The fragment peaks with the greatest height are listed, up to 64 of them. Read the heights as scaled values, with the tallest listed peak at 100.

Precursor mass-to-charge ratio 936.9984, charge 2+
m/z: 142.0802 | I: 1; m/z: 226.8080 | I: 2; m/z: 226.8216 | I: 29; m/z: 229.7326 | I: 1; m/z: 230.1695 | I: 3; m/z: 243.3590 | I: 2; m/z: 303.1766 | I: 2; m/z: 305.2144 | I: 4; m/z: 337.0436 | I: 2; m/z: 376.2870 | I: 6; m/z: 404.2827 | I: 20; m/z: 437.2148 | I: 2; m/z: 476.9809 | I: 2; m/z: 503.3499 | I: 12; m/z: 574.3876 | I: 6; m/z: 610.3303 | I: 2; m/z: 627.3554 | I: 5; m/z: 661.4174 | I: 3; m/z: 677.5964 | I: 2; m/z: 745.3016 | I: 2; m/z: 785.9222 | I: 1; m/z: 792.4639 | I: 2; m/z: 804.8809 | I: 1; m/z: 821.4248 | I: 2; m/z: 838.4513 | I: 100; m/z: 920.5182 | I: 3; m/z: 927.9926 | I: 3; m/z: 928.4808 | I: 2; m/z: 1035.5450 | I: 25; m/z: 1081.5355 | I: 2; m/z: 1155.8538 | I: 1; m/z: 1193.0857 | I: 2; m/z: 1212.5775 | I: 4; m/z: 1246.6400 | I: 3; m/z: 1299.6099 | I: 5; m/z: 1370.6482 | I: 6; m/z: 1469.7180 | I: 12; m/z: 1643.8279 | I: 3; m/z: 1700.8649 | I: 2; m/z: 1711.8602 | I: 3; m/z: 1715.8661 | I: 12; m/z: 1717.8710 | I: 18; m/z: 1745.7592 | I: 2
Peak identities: 303.1766 is y(3); 305.2144 is intact tag; 376.2870 is a(1); 404.2827 is b(1); 437.2148 is internal-PNPQ; 503.3499 is b(2); 574.3876 is b(3); 610.3303 is y(6)-NH3; 627.3554 is y(6); 661.4174 is b(4); 792.4639 is b(5); 821.4248 is y(8)-NH3; 838.4513 is y(8); 920.5182 is b(6); 927.9926 is precursor-H2O++; 928.4808 is precursor-NH3++; 1035.5450 is b(7); 1081.5355 is y(10); 1212.5775 is y(11); 1246.6400 is b(9); 1299.6099 is y(12); 1370.6482 is y(13); 1469.7180 is y(14)
Top hit: [TMTpro]-VVASMQDPNPQVAGR
Conf.: near certain
Next best: nothing close
Mods: a TMTpro tag on the N-terminus
Calculated monoisotopic mass: 1871.9848 Da
Intensity explained: 72%
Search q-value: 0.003
Order taken from the database: P8-N9, P10-V12, A13-R15

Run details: The digest was prepared with trypsin. MS used: Orbitrap Fusion Lumos.